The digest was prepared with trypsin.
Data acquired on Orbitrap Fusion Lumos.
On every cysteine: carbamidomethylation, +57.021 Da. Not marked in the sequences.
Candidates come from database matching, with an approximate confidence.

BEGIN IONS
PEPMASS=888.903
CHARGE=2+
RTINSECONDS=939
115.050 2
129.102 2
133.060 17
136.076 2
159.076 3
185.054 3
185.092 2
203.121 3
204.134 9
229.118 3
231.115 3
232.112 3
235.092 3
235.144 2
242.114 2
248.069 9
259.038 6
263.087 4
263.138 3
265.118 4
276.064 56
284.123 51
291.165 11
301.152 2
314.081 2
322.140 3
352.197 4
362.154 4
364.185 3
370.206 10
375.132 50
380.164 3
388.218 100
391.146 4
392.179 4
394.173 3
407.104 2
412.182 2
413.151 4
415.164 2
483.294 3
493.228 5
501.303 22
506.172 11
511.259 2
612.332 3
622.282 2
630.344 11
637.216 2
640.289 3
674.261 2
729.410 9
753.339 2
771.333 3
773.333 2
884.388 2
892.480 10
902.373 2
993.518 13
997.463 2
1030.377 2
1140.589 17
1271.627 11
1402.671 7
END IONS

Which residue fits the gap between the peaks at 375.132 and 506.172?
The gap is 131.040, which matches methionine (M), residue mass 131.040.

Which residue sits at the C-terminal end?
Lysine (K).

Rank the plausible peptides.
DCVMMFTYVELPSGK - 99%

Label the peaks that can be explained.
[(129.102, "y1-H2O"), (136.076, "Imm-Y"), (185.092, "internal PS"), (203.121, "internal VM-CO"), (204.134, "y2"), (229.118, "internal VE"), (231.115, "internal VM"), (235.092, "internal MM-CO"), (235.144, "internal YV-CO"), (242.114, "internal PSG"), (248.069, "a2"), (263.087, "internal MM"), (263.138, "internal YV"), (265.118, "internal TY"), (276.064, "b2"), (291.165, "y3"), (362.154, "internal VMM"), (364.185, "internal TYV"), (370.206, "y4-H2O"), (375.132, "b3"), (380.164, "internal MFT"), (388.218, "y4"), (391.146, "internal CVM"), (392.179, "internal YVE"), (394.173, "internal FTY-H2O"), (412.182, "internal FTY"), (483.294, "y5-H2O"), (493.228, "internal TYVE"), (501.303, "y5"), (506.172, "b4"), (612.332, "y6-H2O"), (630.344, "y6"), (637.216, "b5"), (729.410, "y7"), (892.480, "y8"), (993.518, "y9"), (1030.377, "b8-H2O"), (1140.589, "y10"), (1271.627, "y11"), (1402.671, "y12")]

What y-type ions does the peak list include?
y2, y3, y4, y5, y6, y7, y8, y9, y10, y11 and y12.

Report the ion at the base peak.
Identity of m/z 388.218: y4 - the last 4 residues (PSGK), charge 1+.